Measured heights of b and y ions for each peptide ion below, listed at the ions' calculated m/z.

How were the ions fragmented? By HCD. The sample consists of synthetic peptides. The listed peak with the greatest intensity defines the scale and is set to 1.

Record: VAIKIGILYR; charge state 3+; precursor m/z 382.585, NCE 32
171.113;0.13 = b2+,
175.119;0.20 = y1+,
284.197;0.08 = b3+,
338.182;0.19 = y2+,
412.292;0.04 = b4+,
431.779;0.23 = y7++,
451.266;0.24 = y3+,
488.321;0.02 = y8++,
523.840;0.02 = y9++,
525.376;0.02 = b5+,
564.350;0.07 = y4+,
582.397;0.04 = b6+,
621.372;0.94 = y5+,
734.456;1.00 = y6+,
862.551;0.33 = y7+

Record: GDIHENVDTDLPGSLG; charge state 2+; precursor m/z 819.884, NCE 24
189.123;0.06 = y2+,
276.155;0.03 = y3+,
333.177;0.01 = y4+,
423.199;0.03 = b4+,
430.230;1.00 = y5+,
543.314;0.04 = y6+,
548.731;0.06 = b10++,
552.241;0.03 = b5+,
605.273;0.06 = b11++,
653.799;0.03 = b12++,
666.284;0.03 = b6+,
682.310;0.04 = b13++,
725.826;0.15 = b14++,
765.353;0.09 = b7+,
782.368;0.05 = b15++,
880.380;0.05 = b8+,
981.427;0.03 = b9+,
1096.454;0.22 = b10+,
1209.538;0.97 = b11+,
1363.612;0.03 = b13+,
1450.645;0.05 = b14+

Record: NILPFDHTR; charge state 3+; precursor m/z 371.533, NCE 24
175.119;0.01 = y1+,
207.116;0.02 = y3++,
228.134;0.06 = b2+,
276.167;0.03 = y2+,
338.164;0.04 = y5++,
386.690;1.00 = y6++,
413.226;0.07 = y3+,
443.233;0.16 = y7++,
528.253;0.11 = y4+,
675.321;0.15 = y5+,
772.374;0.08 = y6+

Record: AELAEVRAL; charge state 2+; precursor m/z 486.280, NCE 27
132.102;0.02 = y1+,
201.087;0.73 = b2+,
203.139;0.02 = y2+,
314.171;0.30 = b3+,
329.698;0.01 = y6++,
359.240;0.11 = y3+,
385.208;0.08 = b4+,
386.240;0.18 = y7++,
458.309;0.31 = y4+,
514.251;0.03 = b5+,
587.351;0.61 = y5+,
658.388;1.00 = y6+,
769.420;0.03 = b7+,
771.472;0.88 = y7+,
840.457;0.02 = b8+,
900.515;0.02 = y8+

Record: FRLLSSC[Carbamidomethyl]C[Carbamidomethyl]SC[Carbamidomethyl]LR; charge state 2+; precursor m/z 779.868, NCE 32
175.119;1.00 = y1+,
304.177;0.29 = b2+,
942.359;0.29 = y7+,
1029.391;0.71 = y8+,
1142.475;0.29 = y9+,
1255.559;0.57 = y10+